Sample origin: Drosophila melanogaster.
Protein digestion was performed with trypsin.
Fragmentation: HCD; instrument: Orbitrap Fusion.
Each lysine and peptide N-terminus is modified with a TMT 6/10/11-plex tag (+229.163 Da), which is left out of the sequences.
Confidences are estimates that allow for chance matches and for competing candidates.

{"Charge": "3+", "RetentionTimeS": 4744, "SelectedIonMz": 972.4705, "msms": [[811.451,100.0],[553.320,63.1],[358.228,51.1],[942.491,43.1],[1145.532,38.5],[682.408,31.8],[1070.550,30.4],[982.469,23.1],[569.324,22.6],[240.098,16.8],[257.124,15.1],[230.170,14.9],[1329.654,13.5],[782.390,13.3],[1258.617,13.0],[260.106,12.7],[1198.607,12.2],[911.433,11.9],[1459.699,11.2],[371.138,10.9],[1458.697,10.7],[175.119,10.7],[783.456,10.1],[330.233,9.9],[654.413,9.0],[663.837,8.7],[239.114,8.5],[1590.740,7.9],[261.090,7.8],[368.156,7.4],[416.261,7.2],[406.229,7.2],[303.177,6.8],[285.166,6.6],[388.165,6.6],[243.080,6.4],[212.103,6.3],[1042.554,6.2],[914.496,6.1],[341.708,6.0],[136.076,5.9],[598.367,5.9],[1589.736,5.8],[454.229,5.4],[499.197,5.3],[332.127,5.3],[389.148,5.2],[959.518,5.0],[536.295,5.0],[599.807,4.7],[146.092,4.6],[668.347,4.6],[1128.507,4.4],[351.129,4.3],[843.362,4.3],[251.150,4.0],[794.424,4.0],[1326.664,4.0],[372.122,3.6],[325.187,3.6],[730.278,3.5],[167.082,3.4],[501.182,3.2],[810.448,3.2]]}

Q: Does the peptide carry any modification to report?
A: No reportable modification.

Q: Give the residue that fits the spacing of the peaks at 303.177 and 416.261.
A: Measured gap 113.084 versus residue mass 113.084: a match to leucine or isoleucine (L/I).

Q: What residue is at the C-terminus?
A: Arginine, written R.

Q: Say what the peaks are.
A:
175.12: y1 +R
303.18: y2 +Q
416.26: y3 +L
553.32: y4 +H
668.35: y5 +D
782.39: y6 +N
911.43: y7 +E
982.47: y8 +A
1145.53: y9 +Y
1258.62: y10 +I
1329.65: y11 +A
1458.70: y12 +E
1589.74: y13 +M
358.23: b1 +Q
569.32: b3 +PN
682.41: b4 +L
811.45: b5 +E
942.49: b6 +M
1070.55: b7 +Q
1198.61: b8 +Q
1326.66: b9 +Q
285.17: y2-18
536.30: y4-17
1128.51: y9-17
794.42: b5-17
330.23: a1
654.41: a4
783.46: a5
914.50: a6
1042.55: a7
212.10: int PN
243.08: int EM-18
251.15: int HL
257.12: int QQ
260.11: int MQ
261.09: int EM
325.19: int PNL
332.13: int MEA
371.14: int EMQ-18
388.17: int MQQ
389.15: int EMQ
454.23: int PNLE
136.08: imm Y
230.17: tag ion
1459.70: y12 isotope
1590.74: y13 isotope

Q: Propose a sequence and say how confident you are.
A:
- QPNLEMQQQMEAIYAENDHLQR (confidence 99%)